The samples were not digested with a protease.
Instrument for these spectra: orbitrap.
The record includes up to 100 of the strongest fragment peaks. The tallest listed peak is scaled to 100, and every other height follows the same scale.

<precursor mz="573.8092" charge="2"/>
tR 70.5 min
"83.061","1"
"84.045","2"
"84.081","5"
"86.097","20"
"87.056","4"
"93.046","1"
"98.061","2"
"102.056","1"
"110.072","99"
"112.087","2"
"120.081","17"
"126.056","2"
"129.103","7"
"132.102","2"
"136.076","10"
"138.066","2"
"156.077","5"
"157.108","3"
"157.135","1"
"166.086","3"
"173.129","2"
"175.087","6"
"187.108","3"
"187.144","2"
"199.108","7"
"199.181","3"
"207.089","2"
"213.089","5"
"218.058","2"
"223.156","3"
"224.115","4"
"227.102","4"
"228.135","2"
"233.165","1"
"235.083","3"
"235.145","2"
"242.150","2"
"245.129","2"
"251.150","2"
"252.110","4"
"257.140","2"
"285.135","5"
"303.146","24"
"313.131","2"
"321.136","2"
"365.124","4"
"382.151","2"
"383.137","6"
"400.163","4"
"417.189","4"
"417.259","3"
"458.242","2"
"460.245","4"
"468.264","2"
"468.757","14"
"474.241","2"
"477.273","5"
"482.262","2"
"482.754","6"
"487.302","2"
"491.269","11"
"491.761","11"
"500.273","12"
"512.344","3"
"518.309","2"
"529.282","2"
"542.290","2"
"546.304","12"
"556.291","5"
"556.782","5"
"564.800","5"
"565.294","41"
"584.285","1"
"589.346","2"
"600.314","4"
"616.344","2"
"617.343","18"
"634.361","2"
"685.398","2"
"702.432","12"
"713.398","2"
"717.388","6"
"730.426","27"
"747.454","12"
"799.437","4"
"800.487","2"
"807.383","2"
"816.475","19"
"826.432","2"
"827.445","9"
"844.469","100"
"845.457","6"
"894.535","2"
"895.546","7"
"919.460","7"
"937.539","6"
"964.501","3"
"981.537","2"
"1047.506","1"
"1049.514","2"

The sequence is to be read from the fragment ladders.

The neutral mass of the precursor (m/z 573.8092, 2+) is 1145.604 Da.

Series: y; read from: C-terminus; start: water plus a proton (19.018):
y1 166.086: +147.068 = F
y2 303.146: +137.060 = H
y3 417.189: +114.043 = N
Spacing between the final y ion and MH+: 729.42 = a gap, left open

b series, N-terminal residue first, counted from a proton (1.007):
b(n) 417.259: +416.252 = a gap, left open
b(n) 546.304: +129.045 = E
b(n) 617.343: +71.039 = A
b(n) 730.426: +113.083 = L/I
b(n) 844.469: +114.043 = N
b(n) 981.537: +137.068 = H
Final b -> MH+ less water: 147.06 = F

Putting the steps together: <gap 416.252>EALNHF. This is not a full sequence. L stands for leucine or isoleucine, which have the same mass.

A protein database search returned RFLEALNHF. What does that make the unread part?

Gap 416.252 -> RFL (416.254)
Total: 1145.598 Da calculated, 1145.604 Da from the precursor.

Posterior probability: 0.99
Fragment assignments:
844.469: b7+
110.072: Imm-H
565.294: precursor-NH3++
730.426: b6+
303.146: y2+
86.097: Imm-L/I
816.475: a7+
617.343: b5+
120.081: Imm-F
702.432: a6+
546.304: b4+
491.269: b8++
827.445: b7-NH3+
482.754: b8-NH3++
285.135: y2-H2O+
564.800: precursor-H2O++
87.056: Imm-N
224.115: int(NH-CO)
400.163: y3-NH3+
417.189: y3+
600.314: b5-NH3+
252.110: int(NH)
166.086: y1+
417.259: b3+
964.501: b8-NH3+
981.537: b8+
482.262: b8-H2O++
518.309: a4+
589.346: a5+
84.045: Imm-E-H2O
112.087: Imm-R-NH3
228.135: int(LN)
529.282: b4-NH3+
713.398: b6-NH3+
102.056: Imm-E
584.285: y5-NH3+